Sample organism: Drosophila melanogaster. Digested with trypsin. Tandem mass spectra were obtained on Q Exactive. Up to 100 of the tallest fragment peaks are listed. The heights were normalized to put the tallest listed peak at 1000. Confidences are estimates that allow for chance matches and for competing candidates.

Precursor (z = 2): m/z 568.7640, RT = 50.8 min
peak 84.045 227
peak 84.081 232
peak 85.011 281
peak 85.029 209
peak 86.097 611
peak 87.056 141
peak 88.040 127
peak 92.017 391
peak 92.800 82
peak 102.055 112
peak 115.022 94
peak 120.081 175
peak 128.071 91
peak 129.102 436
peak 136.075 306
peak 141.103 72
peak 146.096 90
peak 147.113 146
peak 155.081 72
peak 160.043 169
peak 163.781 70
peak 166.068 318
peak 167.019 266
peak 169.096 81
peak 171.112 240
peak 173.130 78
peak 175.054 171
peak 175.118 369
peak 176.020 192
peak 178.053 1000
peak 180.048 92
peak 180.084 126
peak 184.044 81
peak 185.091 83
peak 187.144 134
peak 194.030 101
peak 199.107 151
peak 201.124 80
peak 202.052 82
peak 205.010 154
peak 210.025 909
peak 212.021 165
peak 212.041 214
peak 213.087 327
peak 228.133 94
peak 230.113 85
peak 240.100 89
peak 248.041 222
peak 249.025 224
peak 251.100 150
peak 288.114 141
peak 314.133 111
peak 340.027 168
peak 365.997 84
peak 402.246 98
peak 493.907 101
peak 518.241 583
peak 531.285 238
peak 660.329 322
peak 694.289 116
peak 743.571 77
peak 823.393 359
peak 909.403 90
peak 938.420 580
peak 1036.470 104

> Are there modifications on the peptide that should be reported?
No modifications to list.

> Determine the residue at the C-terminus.
Residue: arginine (R).

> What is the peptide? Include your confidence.
* TPDYEEQVR [confident, 99%]

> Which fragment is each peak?
E-H2O immonium	84.045
D immonium	88.040
E immonium	102.055
Y immonium	136.075
a2	171.112
y1	175.118
b2	199.107
b3	314.133
y3	402.246
y8++	518.241
y4	531.285
y5	660.329
y6	823.393
y7	938.420

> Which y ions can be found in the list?
y1, y3, y4, y5, y6, y7 and y8.

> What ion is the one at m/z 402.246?
The annotation at m/z 402.246 is y3, which stands for the last 3 residues (QVR), charge 1+.

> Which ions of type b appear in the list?
b2 and b3.

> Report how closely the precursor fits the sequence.
Against the calculated m/z of 568.7646, the error is -1.0 ppm.